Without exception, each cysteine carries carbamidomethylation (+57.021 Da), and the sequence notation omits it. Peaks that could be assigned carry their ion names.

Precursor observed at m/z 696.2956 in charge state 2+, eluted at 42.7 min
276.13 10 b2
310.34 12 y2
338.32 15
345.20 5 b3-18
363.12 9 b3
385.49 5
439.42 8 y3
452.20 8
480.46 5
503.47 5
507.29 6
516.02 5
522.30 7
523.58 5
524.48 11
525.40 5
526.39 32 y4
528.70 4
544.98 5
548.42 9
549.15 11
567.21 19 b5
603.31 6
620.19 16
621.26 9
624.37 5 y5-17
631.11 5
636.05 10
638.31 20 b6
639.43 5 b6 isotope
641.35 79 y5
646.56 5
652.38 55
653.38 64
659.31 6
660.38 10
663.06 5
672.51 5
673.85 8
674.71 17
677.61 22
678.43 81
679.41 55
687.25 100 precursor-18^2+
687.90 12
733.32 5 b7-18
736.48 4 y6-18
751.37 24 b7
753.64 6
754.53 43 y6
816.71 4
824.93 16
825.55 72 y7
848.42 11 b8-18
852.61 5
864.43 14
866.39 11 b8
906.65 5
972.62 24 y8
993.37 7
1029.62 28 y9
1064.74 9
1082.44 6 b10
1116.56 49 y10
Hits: {"CDSGFALDSEER(+6)": "99%"}
Theoretical neutral mass: 1390.5766 Da
Explained intensity: 51%
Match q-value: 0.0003
Protein: Fibrillin-1 (Fbn1, Q61554)
Position in protein: 1057-1068
Neutral mass: 1390.577 Da
Order taken from the database: C1-D2, E11-R12

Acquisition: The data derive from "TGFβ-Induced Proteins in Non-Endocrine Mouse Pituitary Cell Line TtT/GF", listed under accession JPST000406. Taxon: Mus musculus. Sample conditions: strain: TtT/GF; material: cultured cells; silac mix: vehicle (light) and SB431542 TGFβ receptor I inhibitor (heavy); fraction: fraction 1. Digestion enzyme: trypsin. The spectra were recorded on LTQ Orbitrap. Fragment masses are of low resolution, good to about 0.5 m/z.